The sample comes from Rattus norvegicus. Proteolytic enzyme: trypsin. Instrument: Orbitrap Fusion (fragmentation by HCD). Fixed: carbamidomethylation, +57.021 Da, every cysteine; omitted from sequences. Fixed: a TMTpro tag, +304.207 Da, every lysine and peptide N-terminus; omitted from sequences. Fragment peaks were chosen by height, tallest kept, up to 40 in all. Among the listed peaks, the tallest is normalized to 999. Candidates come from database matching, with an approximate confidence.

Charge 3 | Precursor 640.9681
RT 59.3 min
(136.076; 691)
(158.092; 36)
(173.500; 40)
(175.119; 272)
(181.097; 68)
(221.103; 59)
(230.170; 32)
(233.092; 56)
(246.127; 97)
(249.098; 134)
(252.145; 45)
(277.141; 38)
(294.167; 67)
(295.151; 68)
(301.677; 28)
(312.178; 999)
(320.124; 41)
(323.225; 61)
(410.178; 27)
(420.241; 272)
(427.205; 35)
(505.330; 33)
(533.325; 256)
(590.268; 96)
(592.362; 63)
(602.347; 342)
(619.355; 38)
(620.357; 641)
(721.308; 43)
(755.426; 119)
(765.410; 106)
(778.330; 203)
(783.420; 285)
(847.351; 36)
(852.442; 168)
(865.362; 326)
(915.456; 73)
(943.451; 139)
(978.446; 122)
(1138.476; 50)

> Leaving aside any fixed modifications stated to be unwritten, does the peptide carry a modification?
No reportable modification.

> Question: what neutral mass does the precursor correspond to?
It is 1919.882 Da, since (m/z − 1.00728) × 3 gives that value.

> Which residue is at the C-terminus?
Arginine, R.

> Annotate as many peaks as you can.
175.119: y1 +R
312.178: y2 +H
427.205: y3 +D
590.268: y4 +Y
721.308: y5 +M
778.330: y6 +G
865.362: y7 +S
978.446: y8 +L
1138.476: y9 +C
420.241: b1 +D
533.325: b2 +L
620.357: b3 +S
783.420: b4 +Y
943.451: b5 +C
158.092: y1-NH3
294.167: y2-H2O
295.151: y2-NH3
410.178: y3-NH3
847.351: y7-H2O
602.347: b3-H2O
765.410: b4-H2O
505.330: a2
592.362: a3
755.426: a4
915.456: a5
136.076: immonium Y

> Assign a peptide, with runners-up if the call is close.
DLSYCLSGMYDHR (prob. 99%)

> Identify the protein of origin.
Heterogeneous nuclear ribonucleoprotein F (Hnrnpf, Q794E4), residues 263 to 275.